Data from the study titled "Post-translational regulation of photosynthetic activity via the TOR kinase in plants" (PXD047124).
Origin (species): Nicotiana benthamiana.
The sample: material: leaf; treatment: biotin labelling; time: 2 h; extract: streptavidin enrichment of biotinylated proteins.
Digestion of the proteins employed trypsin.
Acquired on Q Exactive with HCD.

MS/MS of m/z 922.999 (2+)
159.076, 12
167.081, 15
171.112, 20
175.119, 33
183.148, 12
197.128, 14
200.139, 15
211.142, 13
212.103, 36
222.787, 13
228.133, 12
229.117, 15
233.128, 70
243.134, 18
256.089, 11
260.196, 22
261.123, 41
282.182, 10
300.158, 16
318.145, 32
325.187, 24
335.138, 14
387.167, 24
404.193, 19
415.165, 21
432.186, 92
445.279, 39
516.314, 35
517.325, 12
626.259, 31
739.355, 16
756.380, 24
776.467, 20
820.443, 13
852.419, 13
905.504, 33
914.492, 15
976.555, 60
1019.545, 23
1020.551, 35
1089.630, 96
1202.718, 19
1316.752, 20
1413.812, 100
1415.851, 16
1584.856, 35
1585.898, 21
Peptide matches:
1. PYGNPNILAEFIAGQLK, very strong
Modifications: none | Explained intensity: 73% | Backbone bonds with an ion: 12 of 16 | Source protein: Small ribosomal subunit protein uS3c (rps3, Q3C1L6) | Protein positions: 120-136 | Precursor neutral mass: 1843.983 Da
Explained peaks:
m/z 1413.812: y13
m/z 1089.630: y10
m/z 432.186: b4
m/z 233.128: a2
m/z 976.555: y9
m/z 261.123: b2
m/z 445.279: y4
m/z 212.103: internal-NP
m/z 516.314: y5
m/z 1584.856: y15
m/z 905.504: y8
m/z 318.145: b3
m/z 626.259: b6-NH3
m/z 756.380: b7
m/z 325.187: internal-PNI
m/z 260.196: y2
m/z 415.165: b4-NH3
m/z 1316.752: y12
m/z 776.467: y7
m/z 1202.718: y11
m/z 404.193: a4
m/z 739.355: b7-NH3
m/z 200.139: internal-NI-CO
m/z 914.492: precursor-NH3²⁺
m/z 335.138: internal-YGN
m/z 852.419: b8-NH3
m/z 228.133: internal-NI